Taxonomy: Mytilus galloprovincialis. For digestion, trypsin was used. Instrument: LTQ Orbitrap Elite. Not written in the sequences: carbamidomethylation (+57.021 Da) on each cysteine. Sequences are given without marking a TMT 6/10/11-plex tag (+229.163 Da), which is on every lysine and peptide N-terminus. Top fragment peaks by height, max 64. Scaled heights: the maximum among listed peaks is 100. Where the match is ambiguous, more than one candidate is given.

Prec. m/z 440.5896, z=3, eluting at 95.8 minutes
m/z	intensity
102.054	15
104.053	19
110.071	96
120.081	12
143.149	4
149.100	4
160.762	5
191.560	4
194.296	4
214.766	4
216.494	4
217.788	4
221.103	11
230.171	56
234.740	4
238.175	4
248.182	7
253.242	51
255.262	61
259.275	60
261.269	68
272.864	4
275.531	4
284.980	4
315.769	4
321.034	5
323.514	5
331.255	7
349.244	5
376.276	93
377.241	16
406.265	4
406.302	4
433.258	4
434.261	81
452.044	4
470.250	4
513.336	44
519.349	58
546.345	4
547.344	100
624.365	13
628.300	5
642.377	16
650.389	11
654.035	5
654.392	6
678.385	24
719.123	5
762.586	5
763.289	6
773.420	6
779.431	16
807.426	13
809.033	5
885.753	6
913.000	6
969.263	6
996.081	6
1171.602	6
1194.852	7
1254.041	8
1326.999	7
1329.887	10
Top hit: FGLMEHK (0.99)
Formula: C55[13C]8H100N12[15N]2O14S
Monoisotopic mass: 1318.7473 Da
Explained intensity: 61%
Cleavages seen: 6 of 6
From protein: BTB/POZ domain-containing protein 3/6 (MGAL_10B055409, A0A8B6BUM8)
Residues the ladder does not order: none
Annotated peaks: 102.054 [imm. E], 104.053 [imm. M], 110.071 [imm. H], 120.081 [imm. F], 230.171 [cleaved tag], 349.244 [a1], 376.276 [y1], 377.241 [b1], 406.265 [a2], 434.261 [b2], 513.336 [y2], 519.349 [a3], 547.344 [b3], 624.365 [y3-H2O], 642.377 [y3], 650.389 [a4], 678.385 [b4], 773.420 [y4], 779.431 [a5], 807.426 [b5]